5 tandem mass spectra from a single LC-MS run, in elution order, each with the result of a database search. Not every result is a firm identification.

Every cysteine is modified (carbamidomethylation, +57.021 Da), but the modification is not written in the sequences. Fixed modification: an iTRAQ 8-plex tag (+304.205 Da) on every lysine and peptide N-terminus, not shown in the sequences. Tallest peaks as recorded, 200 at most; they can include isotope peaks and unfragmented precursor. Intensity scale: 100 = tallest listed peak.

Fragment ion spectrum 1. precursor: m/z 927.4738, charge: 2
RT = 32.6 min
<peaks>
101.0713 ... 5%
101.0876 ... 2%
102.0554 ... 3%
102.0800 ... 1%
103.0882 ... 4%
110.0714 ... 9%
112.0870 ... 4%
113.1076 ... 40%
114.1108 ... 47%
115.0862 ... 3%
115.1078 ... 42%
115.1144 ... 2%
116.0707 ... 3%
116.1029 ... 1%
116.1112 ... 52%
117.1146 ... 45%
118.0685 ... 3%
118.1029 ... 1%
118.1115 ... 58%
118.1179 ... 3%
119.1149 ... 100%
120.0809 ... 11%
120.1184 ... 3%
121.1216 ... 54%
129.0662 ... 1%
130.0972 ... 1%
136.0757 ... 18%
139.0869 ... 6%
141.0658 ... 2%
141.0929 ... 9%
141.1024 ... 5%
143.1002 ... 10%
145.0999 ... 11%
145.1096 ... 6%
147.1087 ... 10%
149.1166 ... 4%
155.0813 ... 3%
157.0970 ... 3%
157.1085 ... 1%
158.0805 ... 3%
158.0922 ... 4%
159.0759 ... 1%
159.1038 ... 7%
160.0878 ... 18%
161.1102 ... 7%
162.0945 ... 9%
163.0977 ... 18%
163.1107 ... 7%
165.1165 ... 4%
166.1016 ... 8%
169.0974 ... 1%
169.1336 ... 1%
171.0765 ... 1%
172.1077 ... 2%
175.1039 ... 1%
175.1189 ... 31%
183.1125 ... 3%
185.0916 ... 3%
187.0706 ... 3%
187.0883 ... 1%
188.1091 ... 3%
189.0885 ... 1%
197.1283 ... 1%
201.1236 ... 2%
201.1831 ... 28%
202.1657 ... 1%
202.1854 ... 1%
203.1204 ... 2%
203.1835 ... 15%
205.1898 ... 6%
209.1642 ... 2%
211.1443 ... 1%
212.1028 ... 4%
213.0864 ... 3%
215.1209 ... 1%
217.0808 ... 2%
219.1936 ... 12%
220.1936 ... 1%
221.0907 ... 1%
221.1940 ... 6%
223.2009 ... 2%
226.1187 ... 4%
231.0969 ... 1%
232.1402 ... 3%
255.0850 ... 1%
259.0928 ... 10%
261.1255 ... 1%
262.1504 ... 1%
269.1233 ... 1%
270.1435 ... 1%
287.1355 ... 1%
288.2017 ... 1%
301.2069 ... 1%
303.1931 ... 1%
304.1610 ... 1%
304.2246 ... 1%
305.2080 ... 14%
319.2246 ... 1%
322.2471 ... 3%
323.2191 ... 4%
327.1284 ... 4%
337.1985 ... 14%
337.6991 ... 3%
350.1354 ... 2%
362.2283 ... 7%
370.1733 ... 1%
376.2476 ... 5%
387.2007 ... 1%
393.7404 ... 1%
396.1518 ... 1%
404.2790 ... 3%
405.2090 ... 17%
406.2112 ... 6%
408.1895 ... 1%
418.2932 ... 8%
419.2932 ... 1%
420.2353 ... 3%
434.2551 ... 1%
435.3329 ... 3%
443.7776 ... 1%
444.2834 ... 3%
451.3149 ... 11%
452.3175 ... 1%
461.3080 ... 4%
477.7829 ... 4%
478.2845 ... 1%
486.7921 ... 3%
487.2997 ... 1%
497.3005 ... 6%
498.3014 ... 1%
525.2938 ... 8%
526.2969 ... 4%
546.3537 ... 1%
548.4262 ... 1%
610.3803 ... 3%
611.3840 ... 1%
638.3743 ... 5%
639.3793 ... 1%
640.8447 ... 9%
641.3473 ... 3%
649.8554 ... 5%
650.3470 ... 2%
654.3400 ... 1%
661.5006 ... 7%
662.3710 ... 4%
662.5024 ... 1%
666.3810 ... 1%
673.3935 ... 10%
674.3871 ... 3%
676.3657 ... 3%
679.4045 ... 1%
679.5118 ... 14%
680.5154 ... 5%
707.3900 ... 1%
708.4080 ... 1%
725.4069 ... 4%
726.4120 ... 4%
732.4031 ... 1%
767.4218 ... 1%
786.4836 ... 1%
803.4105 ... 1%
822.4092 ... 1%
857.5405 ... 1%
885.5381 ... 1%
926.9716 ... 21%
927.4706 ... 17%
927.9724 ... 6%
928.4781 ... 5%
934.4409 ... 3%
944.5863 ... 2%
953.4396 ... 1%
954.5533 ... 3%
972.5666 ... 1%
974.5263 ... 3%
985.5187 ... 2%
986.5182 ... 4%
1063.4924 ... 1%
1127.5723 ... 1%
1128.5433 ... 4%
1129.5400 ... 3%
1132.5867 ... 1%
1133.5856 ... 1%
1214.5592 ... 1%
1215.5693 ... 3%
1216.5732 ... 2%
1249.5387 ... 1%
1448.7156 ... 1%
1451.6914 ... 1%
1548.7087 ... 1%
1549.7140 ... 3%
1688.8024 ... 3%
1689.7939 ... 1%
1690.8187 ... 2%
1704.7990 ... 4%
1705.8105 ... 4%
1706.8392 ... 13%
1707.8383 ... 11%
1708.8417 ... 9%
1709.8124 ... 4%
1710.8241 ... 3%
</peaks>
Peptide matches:
#1 GYISPYFVTDTER via the M+2 peak 99%
Theoretical neutral mass: 1850.9357 Da
Protein match: Chaperonin GroEL (groEL1, B0JUI2)
Protein's organism: Microcystis aeruginosa
Explained peaks: 102.0554 E immonium, 112.0870 R-NH3 immonium, 113.1076 reporter ion, 114.1108 reporter ion, 115.1078 reporter ion, 115.1144 reporter ion, 116.1029 reporter ion, 116.1112 reporter ion, 117.1146 reporter ion, 118.1029 reporter ion, 118.1115 reporter ion, 118.1179 reporter ion, 119.1149 reporter ion, 120.1184 reporter ion, 121.1216 reporter ion, 136.0757 Y immonium, 157.1085 y1-H2O, 158.0922 y1-NH3, 175.1189 y1, 287.1355 y2-NH3, 304.1610 y2, 305.2080 intact tag, 362.2283 b1, 387.2007 y3-H2O, 405.2090 y3, 406.2112 y3 isotope, 497.3005 a2, 498.3014 a2 isotope, 525.2938 b2, 526.2969 b2 isotope, 610.3803 a3, 611.3840 a3 isotope, 638.3743 b3, 639.3793 b3 isotope, 707.3900 b4-H2O, 725.4069 b4, 726.4120 b4 isotope, 985.5187 b6, 986.5182 b6 isotope, 1132.5867 b7, 1133.5856 b7 isotope, 1214.5592 y10, 1215.5693 y10 isotope, 1216.5732 y10 2nd isotope

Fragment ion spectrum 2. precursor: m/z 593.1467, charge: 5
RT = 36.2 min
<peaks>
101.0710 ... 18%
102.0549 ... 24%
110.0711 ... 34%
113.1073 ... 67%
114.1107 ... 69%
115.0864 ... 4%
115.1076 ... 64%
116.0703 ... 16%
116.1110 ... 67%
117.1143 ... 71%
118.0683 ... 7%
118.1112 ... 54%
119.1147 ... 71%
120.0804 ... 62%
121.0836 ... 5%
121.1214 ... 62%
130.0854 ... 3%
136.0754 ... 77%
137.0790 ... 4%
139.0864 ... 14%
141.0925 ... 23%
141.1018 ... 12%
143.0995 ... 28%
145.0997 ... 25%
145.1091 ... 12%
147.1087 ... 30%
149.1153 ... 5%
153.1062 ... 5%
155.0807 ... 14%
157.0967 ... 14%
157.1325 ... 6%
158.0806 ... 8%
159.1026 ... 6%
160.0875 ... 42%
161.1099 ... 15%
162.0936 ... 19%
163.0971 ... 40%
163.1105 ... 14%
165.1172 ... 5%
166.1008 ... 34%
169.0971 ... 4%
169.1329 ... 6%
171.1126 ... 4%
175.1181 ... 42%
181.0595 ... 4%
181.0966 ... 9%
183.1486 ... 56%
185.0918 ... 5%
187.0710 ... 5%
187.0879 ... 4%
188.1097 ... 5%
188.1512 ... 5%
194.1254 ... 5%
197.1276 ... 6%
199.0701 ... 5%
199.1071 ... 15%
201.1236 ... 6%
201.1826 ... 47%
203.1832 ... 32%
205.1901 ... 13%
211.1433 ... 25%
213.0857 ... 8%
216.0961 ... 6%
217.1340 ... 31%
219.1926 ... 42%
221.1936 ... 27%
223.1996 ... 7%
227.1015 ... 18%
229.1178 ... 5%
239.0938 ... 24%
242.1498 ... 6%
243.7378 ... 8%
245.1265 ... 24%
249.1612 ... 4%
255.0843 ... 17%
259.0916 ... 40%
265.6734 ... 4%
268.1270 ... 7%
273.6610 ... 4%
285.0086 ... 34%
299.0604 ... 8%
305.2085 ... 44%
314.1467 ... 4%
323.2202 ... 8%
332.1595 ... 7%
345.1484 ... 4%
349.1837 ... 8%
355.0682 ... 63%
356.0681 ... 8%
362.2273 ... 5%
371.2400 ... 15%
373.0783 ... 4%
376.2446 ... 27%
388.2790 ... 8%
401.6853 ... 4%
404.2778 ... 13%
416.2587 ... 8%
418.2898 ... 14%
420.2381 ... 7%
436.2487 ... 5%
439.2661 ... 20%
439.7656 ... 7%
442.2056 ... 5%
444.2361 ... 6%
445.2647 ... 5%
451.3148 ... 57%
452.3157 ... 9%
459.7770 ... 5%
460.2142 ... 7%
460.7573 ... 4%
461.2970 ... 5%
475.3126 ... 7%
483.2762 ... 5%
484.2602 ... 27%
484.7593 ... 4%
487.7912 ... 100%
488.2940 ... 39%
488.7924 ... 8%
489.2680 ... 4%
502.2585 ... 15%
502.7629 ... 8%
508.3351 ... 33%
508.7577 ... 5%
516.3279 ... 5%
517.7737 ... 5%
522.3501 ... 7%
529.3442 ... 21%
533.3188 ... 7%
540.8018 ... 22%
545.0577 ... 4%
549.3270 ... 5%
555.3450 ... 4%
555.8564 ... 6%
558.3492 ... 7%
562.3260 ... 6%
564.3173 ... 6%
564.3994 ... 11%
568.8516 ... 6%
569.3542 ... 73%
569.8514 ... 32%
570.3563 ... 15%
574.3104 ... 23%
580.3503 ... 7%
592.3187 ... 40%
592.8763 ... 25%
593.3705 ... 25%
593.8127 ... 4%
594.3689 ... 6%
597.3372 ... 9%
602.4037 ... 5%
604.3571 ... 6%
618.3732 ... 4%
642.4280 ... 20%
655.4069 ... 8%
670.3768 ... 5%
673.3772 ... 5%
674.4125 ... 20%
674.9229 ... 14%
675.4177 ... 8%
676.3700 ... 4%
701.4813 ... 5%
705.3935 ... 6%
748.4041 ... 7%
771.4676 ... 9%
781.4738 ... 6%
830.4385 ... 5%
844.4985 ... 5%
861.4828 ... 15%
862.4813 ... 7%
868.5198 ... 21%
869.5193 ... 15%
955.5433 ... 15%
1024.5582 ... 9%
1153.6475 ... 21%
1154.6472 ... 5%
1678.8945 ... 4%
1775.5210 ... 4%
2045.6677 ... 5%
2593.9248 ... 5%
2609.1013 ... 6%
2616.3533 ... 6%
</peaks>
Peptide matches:
#1 ASEIKPIPFSQPTSPEILQLR via the M+2 peak 85%
#2 something else 15%
Theoretical neutral mass: 2958.7004 Da
Protein match: DUF2854 domain-containing protein (MAE_43970, B0JTB6)
Protein's organism: Microcystis aeruginosa
Explained peaks: 101.0710 Q immonium, 102.0549 E immonium, 113.1073 reporter ion, 114.1107 reporter ion, 115.1076 reporter ion, 116.1110 reporter ion, 117.1143 reporter ion, 118.1112 reporter ion, 119.1147 reporter ion, 121.1214 reporter ion, 175.1181 y1, 305.2085 intact tag, 376.2446 b1, 416.2587 y3, 445.2647 b2-H2O, 529.3442 y4, 569.3542 b5++, 569.8514 b5++ isotope, 570.3563 b5++ 2nd isotope, 574.3104 b3-H2O, 642.4280 y5, 771.4676 y6, 868.5198 y7, 869.5193 y7 isotope, 955.5433 y8, 1153.6475 y10, 1154.6472 y10 isotope

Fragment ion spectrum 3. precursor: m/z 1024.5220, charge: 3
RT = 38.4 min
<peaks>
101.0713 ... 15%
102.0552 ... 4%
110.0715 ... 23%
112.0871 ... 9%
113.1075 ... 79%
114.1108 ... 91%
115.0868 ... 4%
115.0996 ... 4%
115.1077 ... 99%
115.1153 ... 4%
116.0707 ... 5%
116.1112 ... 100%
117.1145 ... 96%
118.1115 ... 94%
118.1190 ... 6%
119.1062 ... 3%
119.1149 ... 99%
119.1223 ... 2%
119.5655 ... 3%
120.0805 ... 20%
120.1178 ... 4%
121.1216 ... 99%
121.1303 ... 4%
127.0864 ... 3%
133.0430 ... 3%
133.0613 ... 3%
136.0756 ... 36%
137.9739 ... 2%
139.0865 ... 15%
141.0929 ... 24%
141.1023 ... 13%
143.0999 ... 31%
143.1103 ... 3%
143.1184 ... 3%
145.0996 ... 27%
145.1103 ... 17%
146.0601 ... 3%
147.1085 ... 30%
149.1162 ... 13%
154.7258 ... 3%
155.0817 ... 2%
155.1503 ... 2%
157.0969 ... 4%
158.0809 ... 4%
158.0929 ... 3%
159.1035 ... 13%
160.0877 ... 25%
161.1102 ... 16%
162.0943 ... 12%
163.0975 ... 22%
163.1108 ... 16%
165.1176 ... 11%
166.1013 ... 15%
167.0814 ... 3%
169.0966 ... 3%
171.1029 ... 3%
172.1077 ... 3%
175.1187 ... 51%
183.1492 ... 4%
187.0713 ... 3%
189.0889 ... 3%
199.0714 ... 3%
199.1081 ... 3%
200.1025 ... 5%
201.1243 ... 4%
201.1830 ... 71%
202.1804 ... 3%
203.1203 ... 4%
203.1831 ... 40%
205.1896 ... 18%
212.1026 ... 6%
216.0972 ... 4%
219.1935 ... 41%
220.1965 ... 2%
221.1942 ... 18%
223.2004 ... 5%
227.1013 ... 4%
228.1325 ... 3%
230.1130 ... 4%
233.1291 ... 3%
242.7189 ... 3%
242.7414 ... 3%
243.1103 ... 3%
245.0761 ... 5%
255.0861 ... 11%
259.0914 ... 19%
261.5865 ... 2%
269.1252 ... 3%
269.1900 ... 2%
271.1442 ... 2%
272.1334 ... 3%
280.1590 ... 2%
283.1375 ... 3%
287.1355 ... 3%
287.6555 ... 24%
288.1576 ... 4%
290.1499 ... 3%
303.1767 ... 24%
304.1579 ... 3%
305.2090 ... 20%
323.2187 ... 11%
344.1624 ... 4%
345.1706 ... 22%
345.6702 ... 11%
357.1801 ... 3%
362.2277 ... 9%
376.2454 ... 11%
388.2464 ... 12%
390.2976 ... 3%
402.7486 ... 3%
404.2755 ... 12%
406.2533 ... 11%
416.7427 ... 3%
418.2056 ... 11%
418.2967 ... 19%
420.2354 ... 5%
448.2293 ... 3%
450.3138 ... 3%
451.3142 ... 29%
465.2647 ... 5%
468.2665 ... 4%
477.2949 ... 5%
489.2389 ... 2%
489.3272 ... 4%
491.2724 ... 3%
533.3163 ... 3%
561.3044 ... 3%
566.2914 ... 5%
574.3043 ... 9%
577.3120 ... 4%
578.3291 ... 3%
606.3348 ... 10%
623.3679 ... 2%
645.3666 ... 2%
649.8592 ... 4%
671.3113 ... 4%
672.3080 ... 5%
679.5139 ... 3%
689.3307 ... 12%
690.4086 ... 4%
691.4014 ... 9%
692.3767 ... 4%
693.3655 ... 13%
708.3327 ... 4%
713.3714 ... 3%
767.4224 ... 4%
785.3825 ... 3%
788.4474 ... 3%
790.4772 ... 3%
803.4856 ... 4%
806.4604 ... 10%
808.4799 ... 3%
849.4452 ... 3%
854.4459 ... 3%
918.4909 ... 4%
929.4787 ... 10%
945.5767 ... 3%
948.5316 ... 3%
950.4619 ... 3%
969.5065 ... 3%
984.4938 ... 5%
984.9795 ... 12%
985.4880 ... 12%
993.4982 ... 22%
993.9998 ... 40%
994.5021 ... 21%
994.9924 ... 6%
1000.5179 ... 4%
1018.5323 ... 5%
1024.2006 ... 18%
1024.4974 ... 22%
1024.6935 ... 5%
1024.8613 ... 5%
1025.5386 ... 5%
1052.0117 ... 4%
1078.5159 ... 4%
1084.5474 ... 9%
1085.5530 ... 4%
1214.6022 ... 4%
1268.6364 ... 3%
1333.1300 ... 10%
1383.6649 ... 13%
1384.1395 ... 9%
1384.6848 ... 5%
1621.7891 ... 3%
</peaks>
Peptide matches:
#1 TAESLYN(+0.98)ELNQAGIETLLDDRDER via the M+1 peak 55%
#2 TAESLYNELNQAGIETLLDDRDER via the M+2 peak 20%
#3 something else 25%
Either deamidation, or the instrument picked a heavier isotope.
Explained peaks for the leading candidate: 101.0713 Q immonium, 102.0552 E immonium, 112.0871 R-NH3 immonium, 113.1075 reporter ion, 114.1108 reporter ion, 115.1077 reporter ion, 115.1153 reporter ion, 116.1112 reporter ion, 117.1145 reporter ion, 118.1115 reporter ion, 118.1190 reporter ion, 119.1062 reporter ion, 119.1149 reporter ion, 119.1223 reporter ion, 120.1178 reporter ion, 121.1216 reporter ion, 136.0756 Y immonium, 158.0929 y1-NH3, 175.1187 y1, 287.1355 y2-NH3, 304.1579 y2, 406.2533 b1, 477.2949 b2, 606.3348 b3, 672.3080 y5-H2O, 693.3655 b4, 788.4474 b5-H2O, 806.4604 b5, 929.4787 y16++, 969.5065 b6, 984.9795 y17-H2O++, 985.4880 y17-H2O++ isotope, 993.9998 y17++, 994.5021 y17++ isotope, 1084.5474 b7, 1085.5530 b7 isotope, 1333.1300 y23++, 1621.7891 b12-H2O

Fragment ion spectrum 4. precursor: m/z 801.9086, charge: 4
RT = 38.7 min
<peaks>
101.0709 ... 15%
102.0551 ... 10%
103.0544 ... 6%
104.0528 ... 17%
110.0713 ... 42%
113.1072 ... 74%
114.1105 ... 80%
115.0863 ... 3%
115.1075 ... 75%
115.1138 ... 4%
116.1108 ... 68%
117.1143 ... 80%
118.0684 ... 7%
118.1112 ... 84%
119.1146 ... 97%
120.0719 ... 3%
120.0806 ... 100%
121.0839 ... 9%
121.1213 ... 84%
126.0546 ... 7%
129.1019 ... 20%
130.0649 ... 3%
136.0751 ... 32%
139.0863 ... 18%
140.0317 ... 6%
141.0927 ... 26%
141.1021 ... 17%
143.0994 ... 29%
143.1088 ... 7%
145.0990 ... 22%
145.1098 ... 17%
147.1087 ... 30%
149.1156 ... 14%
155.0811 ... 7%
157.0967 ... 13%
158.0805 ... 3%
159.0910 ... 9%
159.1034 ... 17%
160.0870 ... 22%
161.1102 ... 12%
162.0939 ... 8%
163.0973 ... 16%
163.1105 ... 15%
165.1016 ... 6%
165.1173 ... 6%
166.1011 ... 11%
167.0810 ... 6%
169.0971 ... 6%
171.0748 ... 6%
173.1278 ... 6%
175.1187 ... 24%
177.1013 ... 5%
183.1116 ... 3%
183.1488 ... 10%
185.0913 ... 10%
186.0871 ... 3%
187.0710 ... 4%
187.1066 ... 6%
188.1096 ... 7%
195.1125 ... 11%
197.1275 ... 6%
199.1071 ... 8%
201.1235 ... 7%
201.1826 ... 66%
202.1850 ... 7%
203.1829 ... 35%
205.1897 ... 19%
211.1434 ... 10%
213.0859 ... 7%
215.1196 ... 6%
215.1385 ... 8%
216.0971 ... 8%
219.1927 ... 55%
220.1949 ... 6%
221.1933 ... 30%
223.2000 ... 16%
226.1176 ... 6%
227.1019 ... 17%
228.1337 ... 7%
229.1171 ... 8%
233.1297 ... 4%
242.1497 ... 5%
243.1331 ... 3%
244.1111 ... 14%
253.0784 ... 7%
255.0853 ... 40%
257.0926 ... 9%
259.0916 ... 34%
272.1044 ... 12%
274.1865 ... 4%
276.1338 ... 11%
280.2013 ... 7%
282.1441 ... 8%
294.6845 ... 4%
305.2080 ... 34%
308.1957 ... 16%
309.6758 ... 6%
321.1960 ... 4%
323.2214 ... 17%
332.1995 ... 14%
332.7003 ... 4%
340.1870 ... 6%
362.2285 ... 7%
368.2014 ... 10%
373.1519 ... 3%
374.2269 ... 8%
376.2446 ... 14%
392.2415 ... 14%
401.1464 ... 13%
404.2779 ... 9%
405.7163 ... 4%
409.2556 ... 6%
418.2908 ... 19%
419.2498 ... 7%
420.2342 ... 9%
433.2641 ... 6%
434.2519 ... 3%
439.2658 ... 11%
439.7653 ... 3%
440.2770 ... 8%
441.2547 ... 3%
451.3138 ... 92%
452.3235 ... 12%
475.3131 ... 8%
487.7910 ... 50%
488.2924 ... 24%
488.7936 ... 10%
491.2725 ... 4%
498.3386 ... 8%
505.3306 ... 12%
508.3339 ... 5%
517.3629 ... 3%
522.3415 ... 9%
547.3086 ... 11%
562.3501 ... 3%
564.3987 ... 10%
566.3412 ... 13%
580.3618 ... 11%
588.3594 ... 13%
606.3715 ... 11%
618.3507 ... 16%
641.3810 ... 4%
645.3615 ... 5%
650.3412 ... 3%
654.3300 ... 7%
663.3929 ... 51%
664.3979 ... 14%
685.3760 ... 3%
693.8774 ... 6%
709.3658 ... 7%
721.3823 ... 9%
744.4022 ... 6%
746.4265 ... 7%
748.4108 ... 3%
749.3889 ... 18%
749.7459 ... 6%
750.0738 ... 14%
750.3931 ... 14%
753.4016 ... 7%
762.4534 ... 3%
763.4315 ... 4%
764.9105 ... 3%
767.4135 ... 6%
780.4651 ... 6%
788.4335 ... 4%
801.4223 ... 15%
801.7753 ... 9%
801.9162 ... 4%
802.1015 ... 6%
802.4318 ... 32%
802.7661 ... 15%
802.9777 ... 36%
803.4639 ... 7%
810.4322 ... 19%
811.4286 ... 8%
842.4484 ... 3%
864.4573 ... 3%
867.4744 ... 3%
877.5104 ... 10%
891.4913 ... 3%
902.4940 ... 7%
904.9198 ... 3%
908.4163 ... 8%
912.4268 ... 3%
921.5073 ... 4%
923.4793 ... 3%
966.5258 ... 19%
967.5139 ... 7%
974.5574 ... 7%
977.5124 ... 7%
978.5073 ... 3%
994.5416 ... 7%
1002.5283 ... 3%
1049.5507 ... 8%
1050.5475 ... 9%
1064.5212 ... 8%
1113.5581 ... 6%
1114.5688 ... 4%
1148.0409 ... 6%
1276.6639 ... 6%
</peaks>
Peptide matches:
#1 SLTM(+15.99)GVGFFQWDEDHLQEVPDK via the M+2 peak 85%
#2 something else 15%
Theoretical neutral mass: 3201.5902 Da
Protein match: Elongation factor EF-G (fus, B0JHL1)
Protein's organism: Microcystis aeruginosa
Explained peaks: 101.0709 Q immonium, 102.0551 E immonium, 104.0528 M immonium, 110.0713 H immonium, 113.1072 reporter ion, 114.1105 reporter ion, 115.1075 reporter ion, 115.1138 reporter ion, 116.1108 reporter ion, 117.1143 reporter ion, 118.1112 reporter ion, 119.1146 reporter ion, 121.1213 reporter ion, 159.0910 W immonium, 305.2080 intact tag, 332.1995 y3++, 332.7003 y3++ isotope, 392.2415 b1, 451.3138 y1, 505.3306 b2, 566.3412 y2, 588.3594 b3-H2O, 606.3715 b3, 663.3929 y3, 664.3979 y3 isotope, 746.4265 b5-CH4SO, 753.4016 b4, 762.4534 y4, 810.4322 b5, 811.4286 b5 isotope, 966.5258 b7, 1002.5283 y6-NH3, 1148.0409 b17-NH3++

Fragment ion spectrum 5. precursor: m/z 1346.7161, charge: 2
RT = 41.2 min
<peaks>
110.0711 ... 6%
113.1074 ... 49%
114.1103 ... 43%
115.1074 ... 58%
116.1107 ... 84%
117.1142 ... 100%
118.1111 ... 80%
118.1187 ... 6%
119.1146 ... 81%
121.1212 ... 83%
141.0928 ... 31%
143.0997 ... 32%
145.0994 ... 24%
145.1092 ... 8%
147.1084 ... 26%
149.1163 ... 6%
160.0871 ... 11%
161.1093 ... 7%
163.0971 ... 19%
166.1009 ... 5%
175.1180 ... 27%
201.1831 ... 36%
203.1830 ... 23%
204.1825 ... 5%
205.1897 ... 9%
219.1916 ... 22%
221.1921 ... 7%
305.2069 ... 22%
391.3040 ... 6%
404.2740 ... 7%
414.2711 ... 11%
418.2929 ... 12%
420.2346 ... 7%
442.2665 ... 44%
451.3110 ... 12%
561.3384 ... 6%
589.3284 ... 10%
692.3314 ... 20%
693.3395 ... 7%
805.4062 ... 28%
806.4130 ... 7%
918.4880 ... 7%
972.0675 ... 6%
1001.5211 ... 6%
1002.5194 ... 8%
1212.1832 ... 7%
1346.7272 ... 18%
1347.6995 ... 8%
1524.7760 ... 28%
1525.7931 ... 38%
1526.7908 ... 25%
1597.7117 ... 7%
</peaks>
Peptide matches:
#1 HFTDLTFPPLPEVTVPQYER via the M+2 peak 90%
Theoretical neutral mass: 2689.4059 Da
Protein match: Peptidase (MAE_02600, B0JM65)
Protein's organism: Microcystis aeruginosa
Explained peaks: 110.0711 H immonium, 113.1074 reporter ion, 114.1103 reporter ion, 115.1074 reporter ion, 116.1107 reporter ion, 117.1142 reporter ion, 118.1111 reporter ion, 118.1187 reporter ion, 119.1146 reporter ion, 121.1212 reporter ion, 175.1180 y1, 305.2069 intact tag, 414.2711 a1, 442.2665 b1, 561.3384 a2, 589.3284 b2, 692.3314 y5, 693.3395 y5 isotope, 805.4062 b4, 806.4130 b4 isotope, 918.4880 b5, 1001.5211 b6-H2O, 1002.5194 b6-H2O isotope, 1524.7760 y13

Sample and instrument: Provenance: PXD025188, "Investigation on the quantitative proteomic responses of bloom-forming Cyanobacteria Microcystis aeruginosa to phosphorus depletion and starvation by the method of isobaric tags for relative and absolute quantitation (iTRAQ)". Biological source: Microcystis aeruginosa. Conditions of this sample: strain: FACHB-905; material: cells; medium: BG-11 with varied phosphorus; time: 7 days; mixed conditions: phosphorus 5.4 mg/L (2 replicates), 0.054 mg/L (3 replicates), 0 mg/L (3 replicates); fraction: SCX fraction 9. The enzyme used for digestion was trypsin. Instrument: Q Exactive HF; fragmentation: HCD.